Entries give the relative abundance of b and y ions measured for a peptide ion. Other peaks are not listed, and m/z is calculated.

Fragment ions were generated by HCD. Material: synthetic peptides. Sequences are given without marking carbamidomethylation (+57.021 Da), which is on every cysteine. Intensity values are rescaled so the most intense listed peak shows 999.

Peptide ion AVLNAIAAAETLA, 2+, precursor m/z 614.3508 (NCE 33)
(171.113, 999) b_2+,(203.139, 999) y_2+,(469.277, 909) b_5+
(795.472, 659) b_9+,(582.361, 609) b_6+,(724.435, 539) b_8+
(398.240, 470) b_4+,(653.398, 440) b_7+,(924.515, 350) b_10+
(284.197, 330) b_3+,(1025.563, 220) b_11+,(304.187, 180) y_3+

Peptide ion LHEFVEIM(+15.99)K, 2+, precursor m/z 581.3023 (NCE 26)
(251.150, 999) b_2+,(524.760, 879) y_8++,(911.454, 430) y_7+
(380.193, 280) b_3+,(782.412, 150) y_6+,(294.148, 140) y_2+
(407.232, 90) y_3+,(536.275, 80) y_4+,(147.113, 70) y_1+
(755.372, 70) b_6+,(635.343, 60) y_5+,(527.261, 50) b_4+
(626.330, 50) b_5+,(868.456, 50) b_7+,(1015.492, 30) b_8+
(434.732, 10) b_7++,(508.250, 10) b_8++

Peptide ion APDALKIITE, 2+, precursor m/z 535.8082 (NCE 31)
(500.290, 999) y_9++,(249.108, 639) y_2+,(148.060, 280) y_1+
(284.124, 260) b_3+,(902.519, 250) y_8+,(822.508, 200) b_8+
(709.424, 190) b_7+,(169.097, 160) b_2+,(603.371, 140) y_5+
(716.455, 140) y_6+,(787.492, 140) y_7+,(355.161, 110) b_4+
(468.245, 100) b_5+,(596.340, 60) b_6+,(923.556, 60) b_9+
(462.282, 40) b_9++,(362.192, 30) y_3+,(355.216, 20) b_7++
(475.276, 20) y_4+,(999.572, 20) y_9+

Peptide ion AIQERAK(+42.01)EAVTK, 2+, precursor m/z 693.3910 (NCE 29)
(1138.621, 999) b_10+,(248.160, 949) y_2+,(1039.553, 529) b_9+
(968.516, 380) b_8+,(1239.669, 320) b_11+,(147.113, 310) y_1+
(520.280, 300) b_9++,(484.762, 270) b_8++,(418.266, 240) y_4+
(620.338, 220) b_11++,(347.229, 170) y_3+,(601.330, 130) y_10++
(839.473, 130) b_7+,(185.128, 90) b_2+,(547.309, 80) y_5+
(598.331, 70) b_5+,(472.780, 60) y_8++,(1201.654, 60) y_10+
(313.187, 50) b_3+,(569.814, 50) b_10++,(669.368, 50) b_6+
(788.451, 50) y_7+,(657.872, 30) y_11++,(944.552, 30) y_8+
(420.240, 20) b_7++,(442.230, 20) b_4+,(717.414, 20) y_6+
(1073.595, 20) y_9+

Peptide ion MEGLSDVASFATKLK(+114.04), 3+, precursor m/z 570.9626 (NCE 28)
(674.420, 999) y_5+,(603.382, 789) y_4+,(908.520, 460) y_7+
(821.488, 390) y_6+,(732.323, 320) b_7+,(633.255, 310) b_6+
(261.090, 300) b_2+,(502.335, 210) y_3+,(261.156, 190) y_1+
(979.557, 190) y_8+,(374.240, 180) y_2+,(725.899, 140) y_13++
(803.360, 140) b_8+,(318.112, 110) b_3+,(411.248, 110) y_6++
(454.764, 80) y_7++,(431.196, 70) b_4+,(790.420, 70) y_14++
(640.846, 50) y_11++,(337.713, 40) y_5++,(490.282, 30) y_8++
(518.228, 30) b_5+,(697.388, 30) y_12++,(1037.461, 30) b_10+
(302.195, 20) y_4++,(1078.625, 20) y_9+,(539.816, 10) y_9++

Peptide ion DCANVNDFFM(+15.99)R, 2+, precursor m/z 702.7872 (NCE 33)
(276.065, 999) b_2+,(845.361, 809) y_6+,(1058.472, 340) y_8+
(616.291, 330) y_4+,(347.102, 320) b_3+,(461.145, 310) b_4+
(944.429, 310) y_7+,(175.119, 250) y_1+,(469.223, 250) y_3+
(560.213, 250) b_5+,(1129.510, 250) y_9+,(731.318, 230) y_5+
(322.154, 140) y_2+

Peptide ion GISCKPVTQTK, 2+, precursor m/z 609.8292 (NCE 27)
(673.388, 999) y_6+,(524.776, 959) y_9++,(1048.546, 300) y_9+
(248.160, 190) y_2+,(481.260, 180) y_8++,(171.113, 160) b_2+
(801.483, 160) y_7+,(477.267, 140) y_4+,(147.113, 110) y_1+
(961.514, 100) y_8+,(418.175, 90) b_4+,(971.498, 90) b_9+
(1072.546, 90) b_10+,(546.270, 80) b_5+,(258.145, 70) b_3+
(581.318, 70) y_10++,(742.392, 70) b_7+,(843.439, 60) b_8+
(376.219, 30) y_3+,(486.253, 20) b_9++,(536.776, 20) b_10++
(576.335, 20) y_5+,(401.245, 10) y_7++,(643.323, 10) b_6+

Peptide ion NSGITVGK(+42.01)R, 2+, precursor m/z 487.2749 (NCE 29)
(602.362, 999) y_5+,(259.104, 380) b_3+,(402.246, 370) y_3+
(772.468, 360) y_7+,(202.082, 220) b_2+,(501.314, 220) y_4+
(715.446, 200) y_6+,(175.119, 120) y_1+,(372.188, 50) b_4+
(859.500, 50) y_8+,(345.224, 30) y_2+,(430.253, 10) y_8++

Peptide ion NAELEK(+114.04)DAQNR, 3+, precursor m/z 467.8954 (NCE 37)
(603.284, 999) y_5+,(488.258, 889) y_4+,(417.220, 490) y_3+
(289.162, 350) y_2+,(186.087, 320) b_2+,(175.119, 310) y_1+
(845.422, 250) y_6+,(315.130, 190) b_3+,(974.465, 160) y_7+
(400.201, 140) b_6++,(423.215, 80) y_6++,(1087.549, 80) y_8+
(557.262, 40) b_9++,(428.214, 20) b_4+

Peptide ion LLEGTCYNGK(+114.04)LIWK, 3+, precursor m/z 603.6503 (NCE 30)
(333.192, 999) y_2+,(227.175, 679) b_2+,(972.562, 500) y_7+
(858.520, 440) y_6+,(147.113, 380) y_1+,(791.888, 350) y_12++
(1135.626, 310) y_8+,(446.276, 300) y_3+,(559.360, 300) y_4+
(727.366, 240) y_11++,(848.430, 200) y_13++,(648.332, 190) y_9++
(698.856, 110) y_10++,(1295.656, 100) y_9+,(801.498, 80) y_5+
(356.218, 60) b_3+,(1250.583, 60) b_10+,(568.317, 40) y_8++
(429.763, 30) y_6++,(674.318, 30) b_6+,(1008.445, 30) b_9+
(486.785, 20) y_7++,(1453.726, 20) y_11+

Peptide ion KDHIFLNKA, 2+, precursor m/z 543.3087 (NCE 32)
(218.150, 999) y_2+,(641.341, 966) b_5+,(421.748, 932) y_7++
(494.272, 932) b_4+,(754.425, 832) b_6+,(868.468, 732) b_7+
(244.129, 666) b_2+,(332.193, 632) y_3+,(498.785, 566) b_8++

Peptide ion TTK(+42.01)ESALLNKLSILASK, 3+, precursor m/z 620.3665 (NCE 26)
(828.998, 999) y_15++,(743.946, 539) y_14++,(679.424, 270) y_13++
(203.103, 180) b_2+,(618.382, 100) y_6+,(731.466, 90) y_7+
(879.522, 90) y_16++,(487.306, 50) y_9++,(635.908, 50) y_12++
(973.604, 50) y_9+,(234.145, 40) y_2+,(373.208, 40) b_3+
(543.848, 40) y_10++,(305.182, 30) y_3+,(430.284, 30) y_8++
(502.251, 30) b_4+,(773.404, 30) b_7+,(147.113, 20) y_1+
(418.266, 20) y_4+,(531.350, 20) y_5+,(660.320, 20) b_6+
(859.561, 20) y_8+,(886.488, 20) b_8+,(1086.688, 20) y_10+
(621.359, 10) b_11++,(1357.841, 10) y_13+